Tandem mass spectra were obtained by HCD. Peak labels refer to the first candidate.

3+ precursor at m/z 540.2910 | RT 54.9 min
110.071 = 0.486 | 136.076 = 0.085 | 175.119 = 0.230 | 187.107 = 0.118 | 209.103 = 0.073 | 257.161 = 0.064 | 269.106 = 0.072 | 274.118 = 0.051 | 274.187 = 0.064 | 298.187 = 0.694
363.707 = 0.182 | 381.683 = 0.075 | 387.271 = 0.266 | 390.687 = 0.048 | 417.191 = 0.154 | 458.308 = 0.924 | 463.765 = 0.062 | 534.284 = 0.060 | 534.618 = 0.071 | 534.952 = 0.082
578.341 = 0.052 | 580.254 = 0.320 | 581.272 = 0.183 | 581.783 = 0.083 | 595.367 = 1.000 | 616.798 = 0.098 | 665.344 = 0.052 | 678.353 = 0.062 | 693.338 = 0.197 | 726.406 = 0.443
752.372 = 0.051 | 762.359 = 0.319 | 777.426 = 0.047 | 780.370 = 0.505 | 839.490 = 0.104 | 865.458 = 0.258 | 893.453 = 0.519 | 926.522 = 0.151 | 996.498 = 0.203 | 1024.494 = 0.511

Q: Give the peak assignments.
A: {"y1 +R": 175.119, "y2 +V": 274.187, "y3 +I": 387.271, "y4 +A": 458.308, "y5 +H": 595.367, "y5++": 298.187, "y6 +M": 726.406, "y6++": 363.707, "y7 +L": 839.490, "y8 +S": 926.522, "y8++": 463.765, "b3 +RME": 417.191, "b4 +Y": 580.254, "b5 +L": 693.338, "b6 +S": 780.370, "b6++": 390.687, "b7 +L": 893.453, "b8 +M": 1024.494, "b10++ +HA": 616.798, "y2-NH3": 257.161, "y5-NH3": 578.341, "b6-H2O": 762.359, "b6-H2O++": 381.683, "a5": 665.344, "a6": 752.372, "a7": 865.458, "a8": 996.498, "precursor-H2O+++": 534.284, "precursor-NH3+++": 534.618, "internal-HA": 209.103, "internal-MH": 269.106, "imm. H": 110.071, "imm. Y": 136.076, "precursor-NH3+++ 13C": 534.952}

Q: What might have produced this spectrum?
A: RMEYLSLMHAIVR
Conf.: very strong, 99%

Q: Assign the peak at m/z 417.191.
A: That peak, m/z 417.191, is b3: the first 3 residues (RME), charge 1+.